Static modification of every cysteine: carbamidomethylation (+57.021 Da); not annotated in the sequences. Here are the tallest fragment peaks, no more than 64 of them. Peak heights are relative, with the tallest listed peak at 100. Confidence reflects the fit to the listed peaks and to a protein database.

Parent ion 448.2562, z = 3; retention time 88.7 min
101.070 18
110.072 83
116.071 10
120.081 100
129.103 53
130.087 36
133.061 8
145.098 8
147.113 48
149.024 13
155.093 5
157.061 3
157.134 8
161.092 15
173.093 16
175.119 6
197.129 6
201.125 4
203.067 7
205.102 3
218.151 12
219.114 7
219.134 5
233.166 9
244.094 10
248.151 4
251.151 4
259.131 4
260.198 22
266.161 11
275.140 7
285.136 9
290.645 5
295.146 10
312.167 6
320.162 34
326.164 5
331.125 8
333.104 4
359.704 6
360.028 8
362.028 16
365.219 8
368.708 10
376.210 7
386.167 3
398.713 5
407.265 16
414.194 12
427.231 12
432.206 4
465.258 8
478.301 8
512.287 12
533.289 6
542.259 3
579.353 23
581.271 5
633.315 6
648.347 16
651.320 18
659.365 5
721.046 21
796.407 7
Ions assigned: 147.113 y1 +K, 260.198 y2 +I, 407.265 y3 +F, 478.301 y4 +A, 579.353 y5 +T, 266.161 b2 +HK, 465.258 b4 +QA, 290.645 b5 2+ +D, 651.320 b6 +A, 326.164 b6 2+, 129.103 y1-H2O, 130.087 y1-NH3, 248.151 b2-H2O, 376.210 b3-H2O, 633.315 b6-H2O, 145.098 TA-CO internal, 173.093 TA internal, 219.114 AF internal, 320.162 TAF internal, 386.167 QADA internal, 101.070 imm(Q), 110.072 imm(H), 120.081 imm(F)
Peptide call: HKQADAITAFIK
How sure: 0.99
Also possible: none close
Mods: none
Calculated mass: 1341.7405 Da
Mass error: +4.7 ppm
Bonds covered: 9 of 11
Order not shown by the fragments: H1-K2, Q3-A4

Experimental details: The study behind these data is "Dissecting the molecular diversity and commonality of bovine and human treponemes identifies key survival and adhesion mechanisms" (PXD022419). The protease here was trypsin. Data acquired on Q Exactive.